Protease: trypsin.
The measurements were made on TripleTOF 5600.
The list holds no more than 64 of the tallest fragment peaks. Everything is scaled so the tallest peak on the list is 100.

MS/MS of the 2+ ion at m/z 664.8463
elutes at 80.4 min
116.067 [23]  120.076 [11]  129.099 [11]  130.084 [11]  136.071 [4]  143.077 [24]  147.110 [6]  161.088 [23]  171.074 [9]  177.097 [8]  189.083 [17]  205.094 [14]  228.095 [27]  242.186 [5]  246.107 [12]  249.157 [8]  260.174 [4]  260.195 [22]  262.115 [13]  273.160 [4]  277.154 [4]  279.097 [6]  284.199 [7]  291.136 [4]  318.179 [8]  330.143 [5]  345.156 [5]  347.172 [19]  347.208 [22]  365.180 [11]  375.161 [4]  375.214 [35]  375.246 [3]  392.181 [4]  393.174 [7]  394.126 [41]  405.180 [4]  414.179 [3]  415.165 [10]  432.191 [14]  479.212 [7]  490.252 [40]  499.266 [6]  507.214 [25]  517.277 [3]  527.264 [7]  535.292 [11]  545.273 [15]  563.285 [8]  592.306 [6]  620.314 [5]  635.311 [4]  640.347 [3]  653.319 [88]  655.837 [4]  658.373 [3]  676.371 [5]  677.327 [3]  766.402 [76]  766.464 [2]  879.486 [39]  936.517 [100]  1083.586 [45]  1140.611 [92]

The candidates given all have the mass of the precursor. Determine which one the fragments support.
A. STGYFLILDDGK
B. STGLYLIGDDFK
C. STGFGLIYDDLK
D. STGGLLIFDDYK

C.

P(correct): 0.99
Peaks accounted for: {"y1-NH3": 130.084, "y1": 147.110, "b2-H2O": 171.074, "b2": 189.083, "b3-H2O": 228.095, "y2-H2O": 242.186, "b3": 246.107, "y2": 260.195, "IY internal": 277.154, "YD internal": 279.097, "GLI internal": 284.199, "a4": 365.180, "b4-H2O": 375.161, "IYD internal": 392.181, "b4": 393.174, "YDD internal": 394.126, "b5-H2O": 432.191, "y4": 490.252, "IYDD internal": 507.214, "a6": 535.292, "b6-H2O": 545.273, "b6": 563.285, "y5-H2O": 635.311, "y5": 653.319, "precursor-H2O++": 655.837, "b7": 676.371, "y6": 766.402, "y7": 879.486, "y8": 936.517, "y9": 1083.586, "y10": 1140.611}